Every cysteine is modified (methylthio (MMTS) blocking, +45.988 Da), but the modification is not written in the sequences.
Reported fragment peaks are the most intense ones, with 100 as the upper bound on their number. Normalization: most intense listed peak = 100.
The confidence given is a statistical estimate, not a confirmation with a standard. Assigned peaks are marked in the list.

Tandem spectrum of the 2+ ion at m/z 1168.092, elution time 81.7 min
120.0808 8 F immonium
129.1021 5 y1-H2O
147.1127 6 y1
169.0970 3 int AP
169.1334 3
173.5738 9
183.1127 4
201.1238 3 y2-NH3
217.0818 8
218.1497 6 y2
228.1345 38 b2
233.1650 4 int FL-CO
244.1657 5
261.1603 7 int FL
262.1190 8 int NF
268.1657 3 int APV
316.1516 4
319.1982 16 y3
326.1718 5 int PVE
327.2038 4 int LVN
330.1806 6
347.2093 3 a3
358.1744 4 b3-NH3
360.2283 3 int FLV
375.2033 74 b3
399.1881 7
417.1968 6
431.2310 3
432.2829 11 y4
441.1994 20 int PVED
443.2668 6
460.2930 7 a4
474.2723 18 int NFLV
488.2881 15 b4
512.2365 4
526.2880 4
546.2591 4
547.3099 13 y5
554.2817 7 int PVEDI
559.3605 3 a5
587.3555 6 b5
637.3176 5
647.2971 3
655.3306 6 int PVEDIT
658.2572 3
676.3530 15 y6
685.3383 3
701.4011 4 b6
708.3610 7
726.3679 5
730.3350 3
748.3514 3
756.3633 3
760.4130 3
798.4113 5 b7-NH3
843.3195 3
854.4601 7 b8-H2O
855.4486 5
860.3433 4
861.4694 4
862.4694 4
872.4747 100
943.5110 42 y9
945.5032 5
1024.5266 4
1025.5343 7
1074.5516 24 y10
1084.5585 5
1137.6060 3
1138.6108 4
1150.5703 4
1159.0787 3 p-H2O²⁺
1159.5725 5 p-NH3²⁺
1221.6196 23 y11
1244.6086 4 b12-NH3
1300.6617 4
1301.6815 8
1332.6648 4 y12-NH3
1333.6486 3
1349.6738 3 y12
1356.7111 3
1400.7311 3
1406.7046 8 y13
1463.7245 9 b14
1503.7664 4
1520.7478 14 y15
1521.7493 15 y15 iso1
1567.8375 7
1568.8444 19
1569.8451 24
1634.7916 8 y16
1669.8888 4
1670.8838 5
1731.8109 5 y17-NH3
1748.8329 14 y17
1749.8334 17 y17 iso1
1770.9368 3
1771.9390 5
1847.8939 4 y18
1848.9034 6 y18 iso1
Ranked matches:
1) INFLVNNGGGQFMAPVEDITAK - 99%
Cleavages seen: 18 of 21
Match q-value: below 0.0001
From protein: Peroxisomal trans-2-enoyl-CoA reductase (Pecr, Q99MZ7)
Residues: 101-122
Organism: Mus musculus
Precursor neutral mass: 2334.169 Da
Likely co-fragmented peptide: SEVTFTTPAVYIYTSGTTGLPK, charge 2, m/z 1167.10; its peaks: b2 = 217.0818, y2 = 244.1657, b3 = 316.1516, b4 = 417.1968, y9 = 861.4694, y10 = 1024.5266, y15 = 1567.8375

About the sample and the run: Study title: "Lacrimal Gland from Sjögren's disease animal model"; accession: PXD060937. Species: Mus musculus. Conditions of this sample: material: lacrimal gland; strain: BALB/c; health: healthy control; time: 38 weeks of age; extract: urea lysate, S-Trap tryptic digest. The digest was prepared with trypsin. Note that the data were acquired on Orbitrap Fusion ETD with HCD fragmentation.